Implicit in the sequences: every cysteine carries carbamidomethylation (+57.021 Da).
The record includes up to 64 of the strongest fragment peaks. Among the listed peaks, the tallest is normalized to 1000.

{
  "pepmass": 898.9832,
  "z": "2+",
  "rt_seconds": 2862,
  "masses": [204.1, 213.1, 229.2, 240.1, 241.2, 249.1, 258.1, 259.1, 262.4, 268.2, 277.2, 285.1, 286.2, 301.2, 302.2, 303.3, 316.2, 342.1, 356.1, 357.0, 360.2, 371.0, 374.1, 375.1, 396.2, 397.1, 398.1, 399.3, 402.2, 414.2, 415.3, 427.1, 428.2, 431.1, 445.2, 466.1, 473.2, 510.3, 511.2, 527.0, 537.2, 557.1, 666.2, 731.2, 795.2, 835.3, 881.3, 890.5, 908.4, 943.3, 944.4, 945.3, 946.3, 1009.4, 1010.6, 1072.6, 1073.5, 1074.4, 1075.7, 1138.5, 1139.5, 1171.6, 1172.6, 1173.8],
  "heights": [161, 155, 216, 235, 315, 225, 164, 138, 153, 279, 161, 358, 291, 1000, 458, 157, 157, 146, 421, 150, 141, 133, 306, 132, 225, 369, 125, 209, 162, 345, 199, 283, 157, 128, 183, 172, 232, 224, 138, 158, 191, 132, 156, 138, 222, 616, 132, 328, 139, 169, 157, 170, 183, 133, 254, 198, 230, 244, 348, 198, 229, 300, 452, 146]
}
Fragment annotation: y8 (943.3), y9 (1072.6), y10 (1171.6), y15^2 (835.3), b3 (285.1), b4 (414.2), b3-NH3 (268.2), b4-H2O (396.2), b4-NH3 (397.1), b5-NH3 (510.3), b4-NH3 iso1 (398.1)
Putative IDs: {"QGVEIVVESTGFFTKR": "secure, 99%"}
Chemical formula: C81H129N21O25
Calculated mass: 1795.9468 Da
Error: +2.8 ppm
Matched intensity: 22%
Bonds covered: 6 of 15
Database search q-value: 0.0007
Protein: Glyceraldehyde-3-phosphate dehydrogenase 1 (gapA, P09124)
Organism: Bacillus subtilis

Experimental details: Organism(s): Bacillus subtilis subsp. subtilis NCIB 3610 = ATCC 6051 = DSM 10. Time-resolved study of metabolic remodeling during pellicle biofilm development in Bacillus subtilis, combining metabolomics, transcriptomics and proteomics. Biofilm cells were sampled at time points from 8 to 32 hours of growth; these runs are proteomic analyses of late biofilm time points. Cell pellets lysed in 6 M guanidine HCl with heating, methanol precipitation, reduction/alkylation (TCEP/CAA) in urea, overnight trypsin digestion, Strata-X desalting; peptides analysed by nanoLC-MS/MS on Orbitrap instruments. The sample: strain: NCIB 3610; material: pellicle biofilm cells; time: 28 h. Digestion: trypsin. The data were collected using HCD fragmentation. Fragment tolerance: 0.5 m/z.